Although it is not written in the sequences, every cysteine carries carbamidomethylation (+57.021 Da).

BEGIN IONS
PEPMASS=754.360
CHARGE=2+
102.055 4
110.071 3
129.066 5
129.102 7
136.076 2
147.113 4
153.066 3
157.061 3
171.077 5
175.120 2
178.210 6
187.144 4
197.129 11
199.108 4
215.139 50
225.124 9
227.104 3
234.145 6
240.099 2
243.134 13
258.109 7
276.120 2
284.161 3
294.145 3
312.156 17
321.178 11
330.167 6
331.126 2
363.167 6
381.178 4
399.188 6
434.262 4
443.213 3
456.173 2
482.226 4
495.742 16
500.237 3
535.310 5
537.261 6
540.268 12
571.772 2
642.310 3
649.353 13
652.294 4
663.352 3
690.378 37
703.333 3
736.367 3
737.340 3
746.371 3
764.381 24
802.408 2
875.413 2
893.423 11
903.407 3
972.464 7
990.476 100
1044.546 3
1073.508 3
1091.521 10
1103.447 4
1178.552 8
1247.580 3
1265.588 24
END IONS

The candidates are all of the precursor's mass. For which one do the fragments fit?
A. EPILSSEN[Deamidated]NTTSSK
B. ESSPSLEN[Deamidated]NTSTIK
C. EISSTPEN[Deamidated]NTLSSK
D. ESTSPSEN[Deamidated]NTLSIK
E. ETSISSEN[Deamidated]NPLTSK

The peptide is EISSTPEN[Deamidated]NTLSSK (C).

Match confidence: 95%
Fragment ions:
y9+ 990.476
a2+ 215.139
y12+ 1265.588
y7+ 764.381
b3-H2O+ 312.156
y9++ 495.742
y6+ 649.353
b2+ 243.134
y8+ 893.423
y3+ 321.178
y10+ 1091.521
b2-H2O+ 225.124
y11+ 1178.552
y9-H2O+ 972.464
y1-H2O+ 129.102
internal-SST-H2O 258.109
b3+ 330.167
y10-H2O++ 537.261
y2+ 234.145
b4-H2O+ 399.188
y5+ 535.310
y1+ 147.113
a1+ 102.055
y4+ 434.262
internal-TP 199.108
y12-H2O+ 1247.580
b5-H2O+ 500.237
internal-PE 227.104
y7-H2O+ 746.371
y10-H2O+ 1073.508
internal-SST 276.120
internal-PEN[Deamidated]N 456.173
y8-H2O+ 875.413
internal-N[Deamidated]NT 331.126